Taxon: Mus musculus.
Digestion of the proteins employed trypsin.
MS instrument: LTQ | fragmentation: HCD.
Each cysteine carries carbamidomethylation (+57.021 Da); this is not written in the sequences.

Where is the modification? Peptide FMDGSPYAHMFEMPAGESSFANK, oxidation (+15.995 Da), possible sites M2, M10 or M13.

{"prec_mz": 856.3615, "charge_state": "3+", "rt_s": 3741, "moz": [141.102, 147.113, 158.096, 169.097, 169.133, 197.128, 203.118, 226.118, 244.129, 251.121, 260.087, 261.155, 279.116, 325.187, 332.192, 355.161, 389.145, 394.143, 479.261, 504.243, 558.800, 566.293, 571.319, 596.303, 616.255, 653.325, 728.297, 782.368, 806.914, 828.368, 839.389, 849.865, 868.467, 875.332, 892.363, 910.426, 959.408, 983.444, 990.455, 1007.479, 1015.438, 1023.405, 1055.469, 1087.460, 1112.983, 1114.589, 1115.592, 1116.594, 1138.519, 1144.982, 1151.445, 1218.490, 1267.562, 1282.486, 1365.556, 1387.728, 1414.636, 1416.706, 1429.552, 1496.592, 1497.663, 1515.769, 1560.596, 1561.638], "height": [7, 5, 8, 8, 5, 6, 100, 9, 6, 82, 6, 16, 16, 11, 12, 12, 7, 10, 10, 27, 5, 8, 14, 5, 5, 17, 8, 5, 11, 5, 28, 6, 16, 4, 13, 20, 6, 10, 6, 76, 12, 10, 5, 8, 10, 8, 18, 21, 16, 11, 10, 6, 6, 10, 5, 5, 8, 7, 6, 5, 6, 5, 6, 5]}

Evidence: y11 at 1138.519, y13 at 1414.636 and b12 at 1429.552. Fits M10. Does not fit M13. On the basis of b2 at 279.116, y18^2 at 1015.438 and y21^2 at 1144.982, the site that fits is M10, not M2. The modification is placed on M10, which gives FMDGSPYAHM[Oxidation]FEMPAGESSFANK.

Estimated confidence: 99%
Peak annotations: {"internal PA-CO": 141.102, "y1": 147.113, "internal PA": 169.097, "internal PAG": 226.118, "y2-NH3": 244.129, "a2": 251.121, "internal DGS": 260.087, "y2": 261.155, "b2": 279.116, "y3": 332.192, "internal PAGE": 355.161, "b3": 394.143, "y4": 479.261, "y10^2": 504.243, "y5": 566.293, "internal PYAHM[Oxidation]": 616.255, "y6": 653.325, "y7": 782.368, "y8": 839.389, "y15^2": 849.865, "y9": 910.426, "y18-CH4SO^2": 983.444, "y10-NH3": 990.455, "y10": 1007.479, "y18^2": 1015.438, "y20-CH4SO^2": 1055.469, "y20^2": 1087.460, "y21-CH4SO^2": 1112.983, "y11": 1138.519, "y21^2": 1144.982, "y12": 1267.562, "b12-CH4SO": 1365.556, "y13": 1414.636, "b12": 1429.552, "b13-CH4SO": 1496.592, "y14-CH4SO": 1497.663, "b13": 1560.596}